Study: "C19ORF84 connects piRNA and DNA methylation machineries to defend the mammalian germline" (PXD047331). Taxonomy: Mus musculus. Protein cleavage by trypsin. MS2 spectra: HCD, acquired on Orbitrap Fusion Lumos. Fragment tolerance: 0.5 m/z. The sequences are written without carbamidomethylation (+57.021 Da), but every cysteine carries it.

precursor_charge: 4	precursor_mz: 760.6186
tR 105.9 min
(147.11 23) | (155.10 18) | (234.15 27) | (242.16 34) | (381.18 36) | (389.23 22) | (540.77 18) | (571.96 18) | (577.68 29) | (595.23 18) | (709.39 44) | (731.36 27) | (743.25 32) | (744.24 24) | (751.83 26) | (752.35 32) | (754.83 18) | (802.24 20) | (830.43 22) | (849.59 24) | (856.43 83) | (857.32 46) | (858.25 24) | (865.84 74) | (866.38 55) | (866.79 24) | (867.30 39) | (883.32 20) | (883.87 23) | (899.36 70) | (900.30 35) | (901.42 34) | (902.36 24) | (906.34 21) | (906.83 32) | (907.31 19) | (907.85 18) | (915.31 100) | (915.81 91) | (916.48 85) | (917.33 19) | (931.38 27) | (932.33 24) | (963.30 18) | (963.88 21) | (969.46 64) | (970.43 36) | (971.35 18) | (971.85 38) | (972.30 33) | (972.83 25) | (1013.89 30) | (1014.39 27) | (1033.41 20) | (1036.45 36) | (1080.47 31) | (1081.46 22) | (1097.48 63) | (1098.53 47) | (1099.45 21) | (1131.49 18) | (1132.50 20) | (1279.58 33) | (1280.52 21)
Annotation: y1 at 147.11, y2 at 234.15, y3 at 381.18, y5 at 595.23, y6 at 709.39, y7 at 856.43, y8 at 969.46, y9 at 1097.48, y17^2+ at 1014.39, y19^3+ at 752.35, b14^2+ at 802.24, b15^2+ at 865.84, b15^3+ at 577.68, b17^2+ at 971.85, b18^2+ at 1036.45, b22^3+ at 849.59, b16-18^2+ at 906.34, b8 or b16^2+ at 915.31, y7 iso1 at 857.32, y8 iso1 at 970.43, y9 iso1 at 1098.53
Best hit: LM(+31.99)DHVGTEPSMKEDQVIQLM(+15.99)NTIFSK [35%] / LMDHVGTEPSM(+31.99)KEDQVIQLM(+15.99)NTIFSK [30%]
Too few site-determining ions to place the modification firmly.